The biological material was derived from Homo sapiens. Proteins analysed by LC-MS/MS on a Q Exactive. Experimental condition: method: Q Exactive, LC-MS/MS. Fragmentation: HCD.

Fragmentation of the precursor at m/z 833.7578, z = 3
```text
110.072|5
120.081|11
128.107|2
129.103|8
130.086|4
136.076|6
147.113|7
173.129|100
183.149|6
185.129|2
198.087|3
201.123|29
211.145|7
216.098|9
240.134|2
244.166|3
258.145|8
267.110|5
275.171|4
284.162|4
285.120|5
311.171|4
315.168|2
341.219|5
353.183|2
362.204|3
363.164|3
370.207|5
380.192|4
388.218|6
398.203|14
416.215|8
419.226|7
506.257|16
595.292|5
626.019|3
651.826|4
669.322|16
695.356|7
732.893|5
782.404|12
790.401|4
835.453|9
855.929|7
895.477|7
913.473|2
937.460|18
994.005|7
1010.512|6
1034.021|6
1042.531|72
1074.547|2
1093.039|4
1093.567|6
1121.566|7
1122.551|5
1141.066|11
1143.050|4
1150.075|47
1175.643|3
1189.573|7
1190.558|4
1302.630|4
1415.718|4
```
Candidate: SLGGTPLYMDRQGIDILYSGSQK
Conf.: confident
Formula: C109H175N29O36S
Calculated monoisotopic mass: 2498.2475 Da
Mass error: +1.6 ppm
Explained intensity: 78%
Protein match: Alanine--glyoxylate aminotransferase (AGXT, P21549)
Position in protein: 187-209
Stretches of unproven order: S1-L2, R11-I14, D15-I16
Peak labels: 129.103: y1-H2O | 130.086: y1-NH3 | 136.076: immonium Y | 147.113: y1 | 173.129: a2 | 183.149: PL-CO internal | 198.087: SQ-H2O internal | 201.123: b2 | 211.145: PL internal | 216.098: SQ internal | 240.134: b3-H2O | 258.145: b3 | 275.171: y2 | 315.168: b4 | 362.204: y3 | 388.218: a5 | 398.203: b5-H2O | 416.215: b5 | 419.226: y4 | 506.257: y5 | 669.322: y6 | 732.893: y13++ | 782.404: y7 | 790.401: y14++ | 855.929: y15++ | 937.460: y16++ | 994.005: y17++ | 1010.512: y9 | 1034.021: y18-NH3++ | 1042.531: y18++ | 1121.566: y20++ | 1141.066: y21-H2O++ | 1150.075: y21++ | 1302.630: b12-NH3